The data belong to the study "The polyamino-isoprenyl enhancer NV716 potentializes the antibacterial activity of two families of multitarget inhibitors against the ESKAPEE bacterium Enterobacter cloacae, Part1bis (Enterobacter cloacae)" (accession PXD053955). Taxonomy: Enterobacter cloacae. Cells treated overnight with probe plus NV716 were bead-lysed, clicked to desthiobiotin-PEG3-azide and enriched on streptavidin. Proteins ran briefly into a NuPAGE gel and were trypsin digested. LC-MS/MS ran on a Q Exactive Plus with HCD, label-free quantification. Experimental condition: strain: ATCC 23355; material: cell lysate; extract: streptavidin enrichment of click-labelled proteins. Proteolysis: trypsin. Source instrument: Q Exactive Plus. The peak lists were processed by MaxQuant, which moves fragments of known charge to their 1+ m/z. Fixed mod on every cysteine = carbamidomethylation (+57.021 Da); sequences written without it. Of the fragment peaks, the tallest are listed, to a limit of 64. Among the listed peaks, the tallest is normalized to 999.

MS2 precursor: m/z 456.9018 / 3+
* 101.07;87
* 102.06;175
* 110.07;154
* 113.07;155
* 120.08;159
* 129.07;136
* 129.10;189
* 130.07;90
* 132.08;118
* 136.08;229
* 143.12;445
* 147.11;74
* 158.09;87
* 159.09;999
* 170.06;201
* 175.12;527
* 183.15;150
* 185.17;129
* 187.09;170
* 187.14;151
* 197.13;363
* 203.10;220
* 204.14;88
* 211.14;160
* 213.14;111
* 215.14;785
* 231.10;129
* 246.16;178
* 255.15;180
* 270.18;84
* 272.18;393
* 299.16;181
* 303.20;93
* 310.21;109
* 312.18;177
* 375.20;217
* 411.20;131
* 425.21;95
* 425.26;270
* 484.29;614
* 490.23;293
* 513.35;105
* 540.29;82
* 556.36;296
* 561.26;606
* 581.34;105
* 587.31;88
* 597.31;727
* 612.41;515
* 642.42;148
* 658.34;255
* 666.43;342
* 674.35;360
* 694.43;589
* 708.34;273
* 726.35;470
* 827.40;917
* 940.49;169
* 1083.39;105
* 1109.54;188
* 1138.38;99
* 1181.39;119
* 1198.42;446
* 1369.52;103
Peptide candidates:
1) EIWLTEGDIHR	confident
Mods: none | Molecular formula: C61H93N17O19 | Calculated monoisotopic mass: 1367.6834 Da | Error: +0.2 ppm | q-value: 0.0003 | Order not shown by the fragments: E1-W3
Fragment annotation: a1 102.06, immonium H 110.07, y1-NH3 158.09, immonium W 159.09, y1 175.12, y3++ 213.14, a2 215.14, y5++ 299.16, y2 312.18, b3-H2O 411.20, y3 425.26, y4 540.29, y5 597.31, y6-H2O 708.34, y6 726.35, y7 827.40, y8 940.49, y9-NH3 1109.54